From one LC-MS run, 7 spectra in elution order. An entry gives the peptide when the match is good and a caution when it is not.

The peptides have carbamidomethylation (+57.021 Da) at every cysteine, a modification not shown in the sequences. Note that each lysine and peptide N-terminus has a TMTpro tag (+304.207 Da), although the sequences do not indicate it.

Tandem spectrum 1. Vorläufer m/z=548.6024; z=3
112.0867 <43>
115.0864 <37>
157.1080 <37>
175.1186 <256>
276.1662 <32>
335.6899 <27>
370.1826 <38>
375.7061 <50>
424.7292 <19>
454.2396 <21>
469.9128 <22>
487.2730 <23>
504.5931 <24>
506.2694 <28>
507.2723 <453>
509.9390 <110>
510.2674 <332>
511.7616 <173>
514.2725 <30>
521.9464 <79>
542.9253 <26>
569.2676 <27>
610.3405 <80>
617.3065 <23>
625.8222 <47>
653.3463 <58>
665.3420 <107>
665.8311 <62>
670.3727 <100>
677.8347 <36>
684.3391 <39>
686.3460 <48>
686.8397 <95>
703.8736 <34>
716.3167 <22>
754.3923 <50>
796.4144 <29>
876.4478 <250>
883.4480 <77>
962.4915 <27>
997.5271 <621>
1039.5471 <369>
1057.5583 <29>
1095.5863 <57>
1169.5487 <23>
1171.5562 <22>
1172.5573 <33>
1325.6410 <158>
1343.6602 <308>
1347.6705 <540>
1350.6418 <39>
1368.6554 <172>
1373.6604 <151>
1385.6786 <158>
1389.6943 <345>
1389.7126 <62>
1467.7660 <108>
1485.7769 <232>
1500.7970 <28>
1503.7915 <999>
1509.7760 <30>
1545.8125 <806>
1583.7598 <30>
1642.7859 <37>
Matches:
#1 SDSRGS(+79.97)PQGGRR 90%
Modifications: phosphorylation on S6
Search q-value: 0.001
Protein match: F-actin-uncapping protein LRRC16A (Carmil1, Q6EDY6)
Location: 1148-1159
Fragment assignments: 112.0867 = imm. R-NH3, 157.1080 = y1-H2O, 175.1186 = y1, 335.6899 = y6^2+, 375.7061 = b4^2+, 507.2723 = b2, 542.9253 = parent-NH3^3+, 569.2676 = y10^2+, 653.3463 = y6-NH3, 670.3727 = y6, 796.4144 = y8-H3PO4, 876.4478 = b6-H3PO4, 1039.5471 = y10-H3PO4

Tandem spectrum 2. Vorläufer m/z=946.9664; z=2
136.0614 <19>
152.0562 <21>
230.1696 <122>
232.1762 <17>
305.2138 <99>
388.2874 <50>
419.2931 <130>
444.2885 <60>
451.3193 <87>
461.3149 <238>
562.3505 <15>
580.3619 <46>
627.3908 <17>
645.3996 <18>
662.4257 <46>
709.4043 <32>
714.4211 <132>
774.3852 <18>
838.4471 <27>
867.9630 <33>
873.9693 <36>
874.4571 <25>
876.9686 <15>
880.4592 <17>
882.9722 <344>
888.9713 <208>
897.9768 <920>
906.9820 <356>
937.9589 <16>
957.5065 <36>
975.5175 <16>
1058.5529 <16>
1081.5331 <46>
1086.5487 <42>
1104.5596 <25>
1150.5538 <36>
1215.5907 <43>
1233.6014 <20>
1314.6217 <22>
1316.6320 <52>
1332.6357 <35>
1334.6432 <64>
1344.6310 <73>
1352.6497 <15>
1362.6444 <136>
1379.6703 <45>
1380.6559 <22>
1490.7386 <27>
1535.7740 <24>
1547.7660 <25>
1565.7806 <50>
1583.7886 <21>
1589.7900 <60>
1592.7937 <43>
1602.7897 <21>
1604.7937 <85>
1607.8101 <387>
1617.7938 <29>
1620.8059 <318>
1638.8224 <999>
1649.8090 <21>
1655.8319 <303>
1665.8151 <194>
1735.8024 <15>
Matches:
#1 RPSS(+79.97)GGEEEEK 98%
Modifications: phosphorylation on S4
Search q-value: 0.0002
Protein match: Cell cycle and apoptosis regulator protein 2 (Ccar2, Q8VDP4)
Location: 623-633
Fragment assignments: 305.2138 = tag ion, 451.3193 = y1, 461.3149 = b1, 562.3505 = y2-H2O, 580.3619 = y2, 627.3908 = b3-H2O, 645.3996 = b3, 709.4043 = y3, 714.4211 = b4-H3PO4, 838.4471 = y4, 897.9768 = parent-H3PO4^2+, 937.9589 = parent-H2O^2+, 957.5065 = b7-H3PO4, 1081.5331 = y7, 1086.5487 = b8-H3PO4, 1150.5538 = y8-H3PO4, 1215.5907 = b9-H3PO4, 1334.6432 = y10-H3PO4, 1344.6310 = b10-H3PO4

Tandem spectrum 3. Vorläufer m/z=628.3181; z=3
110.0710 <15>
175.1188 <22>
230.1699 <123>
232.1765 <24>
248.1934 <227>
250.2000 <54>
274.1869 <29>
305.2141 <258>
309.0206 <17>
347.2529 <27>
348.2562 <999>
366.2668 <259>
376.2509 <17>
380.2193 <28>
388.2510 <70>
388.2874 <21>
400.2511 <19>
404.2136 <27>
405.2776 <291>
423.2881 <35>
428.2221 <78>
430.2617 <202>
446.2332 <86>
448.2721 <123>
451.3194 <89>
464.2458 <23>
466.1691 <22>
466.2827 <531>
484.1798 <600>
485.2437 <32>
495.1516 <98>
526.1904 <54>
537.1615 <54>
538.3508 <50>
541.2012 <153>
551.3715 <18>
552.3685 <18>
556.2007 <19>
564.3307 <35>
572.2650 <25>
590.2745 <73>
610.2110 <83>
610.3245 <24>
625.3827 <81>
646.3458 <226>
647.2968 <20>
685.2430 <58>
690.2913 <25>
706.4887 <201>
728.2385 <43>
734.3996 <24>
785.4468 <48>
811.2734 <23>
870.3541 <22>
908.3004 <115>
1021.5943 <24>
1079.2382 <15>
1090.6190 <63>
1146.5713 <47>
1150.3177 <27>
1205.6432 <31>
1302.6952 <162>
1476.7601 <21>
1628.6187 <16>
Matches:
#1 ATSTS(+79.97)PNSQSSK 75%
#2 ATSTSPNS(+79.97)QSSK 10%
#3 ATST(+79.97)SPNSQSSK 10%
The doubt is over which residue is modified.
Protein match: Protein PRRC2C (Prrc2c, Q3TLH4)
Location: 2642-2653
Fragment assignments for the leading candidate: 305.2141 = tag ion, 348.2562 = a1, 376.2509 = b1, 451.3194 = y1, 538.3508 = y2, 564.3307 = b3, 625.3827 = y3, 734.3996 = b5-H3PO4

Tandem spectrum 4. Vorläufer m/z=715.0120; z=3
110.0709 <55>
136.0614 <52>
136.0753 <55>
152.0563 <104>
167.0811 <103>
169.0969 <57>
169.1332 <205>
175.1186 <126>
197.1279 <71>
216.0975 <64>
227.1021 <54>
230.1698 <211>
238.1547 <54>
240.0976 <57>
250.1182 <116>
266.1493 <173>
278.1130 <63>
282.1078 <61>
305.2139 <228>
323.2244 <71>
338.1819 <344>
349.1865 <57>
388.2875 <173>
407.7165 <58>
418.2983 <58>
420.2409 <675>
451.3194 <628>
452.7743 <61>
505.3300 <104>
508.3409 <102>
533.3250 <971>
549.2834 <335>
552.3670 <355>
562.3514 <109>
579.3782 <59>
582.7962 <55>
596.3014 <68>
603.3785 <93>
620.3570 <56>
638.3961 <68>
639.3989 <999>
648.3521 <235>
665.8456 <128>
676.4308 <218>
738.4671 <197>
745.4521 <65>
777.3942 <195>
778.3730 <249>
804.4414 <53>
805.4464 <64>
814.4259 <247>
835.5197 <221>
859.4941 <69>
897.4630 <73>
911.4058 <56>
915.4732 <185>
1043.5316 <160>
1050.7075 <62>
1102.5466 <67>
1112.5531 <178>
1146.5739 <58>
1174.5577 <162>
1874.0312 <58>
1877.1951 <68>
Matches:
#1 DIPS(+79.97)DTQS(+79.97)PVSTK 95%
Modifications: phosphorylation on S4 and phosphorylation on S8
Protein match: Myb-binding protein 1A (Mybbp1a, Q7TPV4)
Location: 1157-1169
Fragment assignments: 169.1332 = int. PV-CO, 197.1279 = int. PV, 305.2139 = tag ion, 420.2409 = b1, 451.3194 = y1, 452.7743 = y6-H3PO4^2+, 505.3300 = a2, 533.3250 = b2, 552.3670 = y2, 639.3989 = y3, 738.4671 = y4, 814.4259 = b5-H3PO4, 835.5197 = y5, 915.4732 = b6-H3PO4, 1043.5316 = b7-H3PO4

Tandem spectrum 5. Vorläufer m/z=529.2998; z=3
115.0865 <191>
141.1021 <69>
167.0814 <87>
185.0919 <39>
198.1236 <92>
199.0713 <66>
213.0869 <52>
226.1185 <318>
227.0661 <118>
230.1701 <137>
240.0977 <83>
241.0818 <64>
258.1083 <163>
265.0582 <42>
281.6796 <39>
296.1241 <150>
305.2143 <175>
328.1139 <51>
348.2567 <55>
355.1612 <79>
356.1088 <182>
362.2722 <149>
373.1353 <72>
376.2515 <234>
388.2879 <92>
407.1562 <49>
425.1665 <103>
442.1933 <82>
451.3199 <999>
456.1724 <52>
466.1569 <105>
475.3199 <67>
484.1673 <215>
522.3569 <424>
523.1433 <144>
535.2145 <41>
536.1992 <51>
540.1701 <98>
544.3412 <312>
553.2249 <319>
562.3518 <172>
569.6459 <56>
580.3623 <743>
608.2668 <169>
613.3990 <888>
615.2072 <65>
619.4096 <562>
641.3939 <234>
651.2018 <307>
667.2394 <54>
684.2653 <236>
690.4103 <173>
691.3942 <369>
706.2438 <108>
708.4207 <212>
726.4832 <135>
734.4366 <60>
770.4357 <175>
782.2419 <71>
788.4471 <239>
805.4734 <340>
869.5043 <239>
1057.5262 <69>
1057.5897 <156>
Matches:
#1 AVS(+79.97)PLDPAK 99%
Modifications: phosphorylation on S3
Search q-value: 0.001
Protein match: AT-rich interactive domain-containing protein 5B (Arid5b, Q8BM75)
Location: 1030-1038
Fragment assignments: 305.2143 = tag ion, 348.2567 = a1, 376.2515 = b1, 451.3199 = y1, 475.3199 = b2, 522.3569 = y2, 544.3412 = b3-H3PO4, 619.4096 = y3, 641.3939 = b4-H3PO4, 734.4366 = y4, 869.5043 = b6-H3PO4

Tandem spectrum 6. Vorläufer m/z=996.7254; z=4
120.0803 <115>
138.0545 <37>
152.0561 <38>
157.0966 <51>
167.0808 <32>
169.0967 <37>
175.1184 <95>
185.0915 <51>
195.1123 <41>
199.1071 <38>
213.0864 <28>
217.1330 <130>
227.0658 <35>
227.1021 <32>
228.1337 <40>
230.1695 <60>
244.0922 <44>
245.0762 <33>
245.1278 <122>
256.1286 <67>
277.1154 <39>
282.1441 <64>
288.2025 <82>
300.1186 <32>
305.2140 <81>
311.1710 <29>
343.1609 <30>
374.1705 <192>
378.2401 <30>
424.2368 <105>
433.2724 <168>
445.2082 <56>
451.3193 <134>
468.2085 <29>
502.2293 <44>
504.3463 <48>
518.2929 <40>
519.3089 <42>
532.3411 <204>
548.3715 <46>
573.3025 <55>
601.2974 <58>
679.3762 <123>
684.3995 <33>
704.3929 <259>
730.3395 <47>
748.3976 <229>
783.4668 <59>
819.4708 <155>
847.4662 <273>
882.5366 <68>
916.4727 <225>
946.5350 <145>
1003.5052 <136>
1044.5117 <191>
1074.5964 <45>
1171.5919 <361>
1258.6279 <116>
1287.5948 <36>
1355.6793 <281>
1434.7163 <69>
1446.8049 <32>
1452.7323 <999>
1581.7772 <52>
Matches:
#1 QVM(+15.99)S(+79.97)VVQDEESGLPFEAGVEPPSPASPDSVTELR 99%
Modifications: oxidation on M3 and phosphorylation on S4
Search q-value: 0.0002
Protein match: Protein Niban 2 (Niban2, Q8R1F1)
Location: 625-658
Fragment assignments: 120.0803 = imm. F, 157.0966 = int. GV, 167.0808 = int. PS-H2O, 169.0967 = int. PA, 175.1184 = y1, 185.0915 = int. PS, 195.1123 = int. PP, 199.1071 = int. EP-CO, 213.0864 = int. PD, 217.1330 = int. PF-CO, 227.0658 = int. DE-H2O, 227.1021 = int. EP, 228.1337 = int. VQ, 244.0922 = int. QD, 245.0762 = int. DE, 245.1278 = int. PF, 256.1286 = int. SPA, 282.1441 = int. PPS, 288.2025 = y2, 300.1186 = int. SPD, 305.2140 = tag ion, 343.1609 = int. VQD, 374.1705 = int. PFE, 433.2724 = b1, 445.2082 = int. PFEA, 468.2085 = int. PASPD, 502.2293 = int. PFEAG, 504.3463 = a2, 518.2929 = y4, 532.3411 = b2, 601.2974 = int. PFEAGV, 679.3762 = b3, 704.3929 = y6, 748.3976 = b4-H3PO4, 847.4662 = b5-H3PO4, 916.4727 = y8, 946.5350 = b6-H3PO4, 1003.5052 = y9, 1044.5117 = b6, 1074.5964 = b7-H3PO4, 1171.5919 = y11, 1258.6279 = y12, 1287.5948 = b8, 1355.6793 = y13, 1434.7163 = y14-H2O, 1452.7323 = y14, 1581.7772 = y15

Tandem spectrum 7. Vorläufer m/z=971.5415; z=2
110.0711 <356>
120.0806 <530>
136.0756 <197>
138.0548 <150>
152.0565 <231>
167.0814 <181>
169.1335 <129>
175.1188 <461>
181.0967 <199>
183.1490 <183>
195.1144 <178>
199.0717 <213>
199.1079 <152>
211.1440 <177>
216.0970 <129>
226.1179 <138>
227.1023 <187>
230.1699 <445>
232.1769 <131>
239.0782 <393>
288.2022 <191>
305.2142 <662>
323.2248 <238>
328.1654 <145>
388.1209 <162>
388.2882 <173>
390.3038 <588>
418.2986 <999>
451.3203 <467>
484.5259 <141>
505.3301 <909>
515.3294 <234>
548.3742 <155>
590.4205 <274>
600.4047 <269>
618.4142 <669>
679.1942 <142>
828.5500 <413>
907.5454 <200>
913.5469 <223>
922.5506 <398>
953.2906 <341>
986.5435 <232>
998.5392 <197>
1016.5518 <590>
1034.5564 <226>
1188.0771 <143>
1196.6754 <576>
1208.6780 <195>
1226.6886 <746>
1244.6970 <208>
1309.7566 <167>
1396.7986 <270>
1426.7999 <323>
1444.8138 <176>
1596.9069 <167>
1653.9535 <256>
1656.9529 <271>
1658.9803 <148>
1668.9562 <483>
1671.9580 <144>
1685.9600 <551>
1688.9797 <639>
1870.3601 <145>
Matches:
#1 ISLPLPTFSS(+79.97)LNLR 55%
#2 ISLPLPTFS(+79.97)SLNLR 25%
#3 ISLPLPT(+79.97)FSSLNLR 20%
The doubt is over which residue is modified.
Protein match: Vimentin (Vim, P20152)
Location: 411-424
Fragment assignments for the leading candidate: 120.0806 = imm. F, 175.1188 = y1, 288.2022 = y2, 305.2142 = tag ion, 390.3038 = a1, 418.2986 = b1, 505.3301 = b2, 515.3294 = y4, 590.4205 = a3, 600.4047 = b3-H2O, 618.4142 = b3, 828.5500 = b5, 922.5506 = parent-H3PO4^2+, 1016.5518 = y9-H3PO4, 1226.6886 = y11-H3PO4, 1426.7999 = y13-H3PO4

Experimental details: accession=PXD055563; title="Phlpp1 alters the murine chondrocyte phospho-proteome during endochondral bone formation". Sample: Mus musculus. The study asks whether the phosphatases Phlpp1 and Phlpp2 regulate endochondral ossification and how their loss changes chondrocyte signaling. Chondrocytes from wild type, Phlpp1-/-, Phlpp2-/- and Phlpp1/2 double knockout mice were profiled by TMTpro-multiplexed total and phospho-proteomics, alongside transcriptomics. Recorded for this sample: material: chondrocytes; extract: phosphopeptide enriched (Fe-NTA); fraction: 09. Protein cleavage by trypsin. Acquisition was done on Orbitrap Fusion Lumos.